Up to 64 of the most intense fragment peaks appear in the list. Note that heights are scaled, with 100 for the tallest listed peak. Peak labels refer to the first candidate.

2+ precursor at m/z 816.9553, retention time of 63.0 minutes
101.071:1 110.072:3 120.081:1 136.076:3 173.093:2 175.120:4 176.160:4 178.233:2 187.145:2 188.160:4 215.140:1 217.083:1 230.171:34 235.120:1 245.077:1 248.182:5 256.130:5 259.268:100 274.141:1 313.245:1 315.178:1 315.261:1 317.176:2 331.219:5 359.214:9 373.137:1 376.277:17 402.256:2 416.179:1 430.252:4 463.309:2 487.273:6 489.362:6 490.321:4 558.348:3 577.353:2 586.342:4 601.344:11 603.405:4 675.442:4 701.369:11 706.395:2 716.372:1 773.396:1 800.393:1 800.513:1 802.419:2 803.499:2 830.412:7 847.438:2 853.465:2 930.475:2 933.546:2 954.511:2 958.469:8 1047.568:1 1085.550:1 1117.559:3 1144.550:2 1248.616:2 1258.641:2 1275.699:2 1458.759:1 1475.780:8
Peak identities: 376.277 = y1 +K[TMT6plex]; 489.362 = y2 +L; 675.442 = y3 +W; 803.499 = y4 +Q; 1047.568 = y6 +DE; 359.214 = b1 +[TMT6plex]-E; 430.252 = b2 +A; 487.273 = b3 +G; 586.342 = b4 +V; 701.369 = b5 +D; 830.412 = b6 +E; 958.469 = b7 +Q; 1144.550 = b8 +W; 331.219 = a1; 402.256 = a2; 558.348 = a4; 802.419 = a6; 930.475 = a7; 373.137 = internal DEQ; 101.071 = imm(Q); 230.171 = tag ion
Best match: [TMT6plex]-EAGVDEQWLK[TMT6plex]
Confidence: 99%
Bond coverage: 9 of 9; Order not fixed by the main ion series: none

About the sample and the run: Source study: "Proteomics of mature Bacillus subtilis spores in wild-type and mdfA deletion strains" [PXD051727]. The specimen is from Bacillus subtilis PY79. Sample conditions: strain: PY79; material: mature spores; extract: high pH reversed-phase peptide fraction; fraction: 3. Proteins were cut into peptides with trypsin. For these measurements the instrument was Orbitrap Fusion.